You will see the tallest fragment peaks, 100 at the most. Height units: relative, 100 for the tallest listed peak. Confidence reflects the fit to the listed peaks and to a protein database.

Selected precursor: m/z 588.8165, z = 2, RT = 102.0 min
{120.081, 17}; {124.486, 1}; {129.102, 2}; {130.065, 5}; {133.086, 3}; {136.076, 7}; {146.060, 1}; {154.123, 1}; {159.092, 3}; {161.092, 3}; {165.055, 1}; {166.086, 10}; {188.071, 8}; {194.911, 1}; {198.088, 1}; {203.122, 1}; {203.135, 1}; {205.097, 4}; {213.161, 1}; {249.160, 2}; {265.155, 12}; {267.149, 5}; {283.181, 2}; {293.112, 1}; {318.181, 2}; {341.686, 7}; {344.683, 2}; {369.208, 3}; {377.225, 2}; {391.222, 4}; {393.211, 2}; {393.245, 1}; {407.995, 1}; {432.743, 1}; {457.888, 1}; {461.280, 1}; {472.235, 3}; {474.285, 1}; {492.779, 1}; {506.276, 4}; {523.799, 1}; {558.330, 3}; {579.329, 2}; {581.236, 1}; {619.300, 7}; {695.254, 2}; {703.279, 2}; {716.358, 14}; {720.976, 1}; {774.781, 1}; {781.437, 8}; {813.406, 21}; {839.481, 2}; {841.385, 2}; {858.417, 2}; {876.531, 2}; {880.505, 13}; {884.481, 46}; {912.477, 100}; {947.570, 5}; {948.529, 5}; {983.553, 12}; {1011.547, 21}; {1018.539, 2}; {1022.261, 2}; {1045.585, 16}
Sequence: MPSRFPPVVF
Confidence: high
Molecular formula: C57H85N13O12S
Mass error: +2.0 ppm
Share of listed intensity explained: 69%
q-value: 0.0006
From protein: Pre-mRNA-processing-splicing factor 8 (PRPF8, Q6P2Q9)
Residues: 1307-1316
Residues whose order the peaks leave open: S3-R4
Ion assignments: 120.081 = Imm-F, 166.086 = y1, 265.155 = y2, 461.280 = y4, 472.235 = b4, 506.276 = b9++, 558.330 = y5, 619.300 = b5, 716.358 = b6, 813.406 = b7, 884.481 = a8, 912.477 = b8, 948.529 = y8, 983.553 = a9, 1011.547 = b9, 1045.585 = y9

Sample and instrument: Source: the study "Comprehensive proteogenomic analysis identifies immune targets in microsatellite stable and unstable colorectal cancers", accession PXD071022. The sample analysed here came from Homo sapiens. The sample: material: primary tumor tissue (colon); clinical group: colorectal adenocarcinoma; extract: HLA class I peptides (W6/32 immunoprecipitation). The peptides were not produced by a protease digestion step. These spectra were measured on Orbitrap Ascend.